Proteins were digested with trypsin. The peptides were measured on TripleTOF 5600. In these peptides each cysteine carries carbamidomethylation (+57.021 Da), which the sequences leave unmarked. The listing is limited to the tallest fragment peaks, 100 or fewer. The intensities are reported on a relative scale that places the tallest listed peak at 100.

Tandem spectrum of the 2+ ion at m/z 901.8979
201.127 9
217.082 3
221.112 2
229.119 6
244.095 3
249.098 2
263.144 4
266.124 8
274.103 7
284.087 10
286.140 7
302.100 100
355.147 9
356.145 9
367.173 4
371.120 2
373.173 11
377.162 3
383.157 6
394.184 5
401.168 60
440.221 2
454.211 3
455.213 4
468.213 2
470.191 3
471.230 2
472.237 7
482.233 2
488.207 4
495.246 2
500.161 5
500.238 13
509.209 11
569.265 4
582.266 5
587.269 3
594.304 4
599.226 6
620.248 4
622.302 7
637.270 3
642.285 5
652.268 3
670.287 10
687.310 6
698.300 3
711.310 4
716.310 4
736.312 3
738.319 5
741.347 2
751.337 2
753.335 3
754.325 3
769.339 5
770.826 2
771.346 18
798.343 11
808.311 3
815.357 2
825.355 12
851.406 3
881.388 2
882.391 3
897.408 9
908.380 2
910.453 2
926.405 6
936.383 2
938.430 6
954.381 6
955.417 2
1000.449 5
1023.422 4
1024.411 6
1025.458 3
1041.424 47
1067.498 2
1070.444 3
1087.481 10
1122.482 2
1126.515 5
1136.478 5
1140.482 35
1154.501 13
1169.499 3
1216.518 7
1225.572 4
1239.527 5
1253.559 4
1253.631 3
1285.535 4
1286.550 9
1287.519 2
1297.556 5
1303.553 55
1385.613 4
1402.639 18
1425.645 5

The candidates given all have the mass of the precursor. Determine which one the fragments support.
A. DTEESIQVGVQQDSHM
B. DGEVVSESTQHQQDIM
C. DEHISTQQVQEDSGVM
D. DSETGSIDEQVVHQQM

Select B (DGEVVSESTQHQQDIM). For the b and y ions, the match counts are 2 for A, 17 for B, 0 for C and 0 for D.

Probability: 0.99
Annotation: 263.14 (y2), 771.35 (y6), 1000.45 (y8), 1087.48 (y9), 1216.52 (y10), 1303.55 (y11), 1402.64 (y12), 751.34 (y13(2+)), 302.10 (b3), 401.17 (b4), 500.24 (b5), 587.27 (b6), 716.31 (b7), 1169.50 (b11), 1297.56 (b12), 1425.65 (b13), 770.83 (b14(2+)), 753.34 (y6-18), 754.33 (y6-17), 881.39 (y7-18), 882.39 (y7-17), 1070.44 (y9-17), 1285.54 (y11-18), 1286.55 (y11-17), 1385.61 (y12-17), 284.09 (b3-18), 383.16 (b4-18), 482.23 (b5-18), 569.27 (b6-18), 698.30 (b7-18), 274.10 (a3), 373.17 (a4), 472.24 (a5), 217.08 (internal SE), 229.12 (internal EV), 244.10 (internal QD), 266.12 (internal QH), 286.14 (internal GEV), 367.17 (internal TQH), 394.18 (internal QHQ), 509.21 (internal HQQD)